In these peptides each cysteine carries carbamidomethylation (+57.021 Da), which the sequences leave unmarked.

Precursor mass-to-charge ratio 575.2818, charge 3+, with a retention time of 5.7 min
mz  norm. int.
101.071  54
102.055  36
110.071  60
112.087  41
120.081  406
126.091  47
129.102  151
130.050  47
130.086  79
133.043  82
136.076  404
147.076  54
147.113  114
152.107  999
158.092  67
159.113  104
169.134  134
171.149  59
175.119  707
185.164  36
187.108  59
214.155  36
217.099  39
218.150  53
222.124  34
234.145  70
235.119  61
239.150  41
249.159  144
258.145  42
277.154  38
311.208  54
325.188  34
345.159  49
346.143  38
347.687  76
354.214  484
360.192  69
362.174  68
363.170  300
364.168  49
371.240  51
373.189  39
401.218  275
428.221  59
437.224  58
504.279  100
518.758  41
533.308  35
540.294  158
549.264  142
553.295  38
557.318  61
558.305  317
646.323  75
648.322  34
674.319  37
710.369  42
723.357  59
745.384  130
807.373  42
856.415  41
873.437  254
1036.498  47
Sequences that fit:
* YK[+68.0262]QPHEPQSDEVAK | 0.40
Annotated peaks: 147.113: y1; 218.150: y2; 159.113: y3(2+); 648.322: y6; 873.437: y8; 437.224: y8(2+); 360.192: b2; 129.102: y1-H2O; 130.086: y1-NH3; 674.319: y12-NH3(2+); 101.071: immonium Q; 102.055: immonium E; 110.071: immonium H; 136.076: immonium Y

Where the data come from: The sample material stems from Escherichia coli. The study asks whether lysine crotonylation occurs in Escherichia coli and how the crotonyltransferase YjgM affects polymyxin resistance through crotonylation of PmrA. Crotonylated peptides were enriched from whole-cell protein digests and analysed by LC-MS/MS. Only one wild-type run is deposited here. Recorded for this sample: material: whole-cell protein; genotype: wild type; extract: crotonyl-lysine peptide enrichment. The digesting enzyme was trypsin. Instrument = Q Exactive; fragmentation = HCD.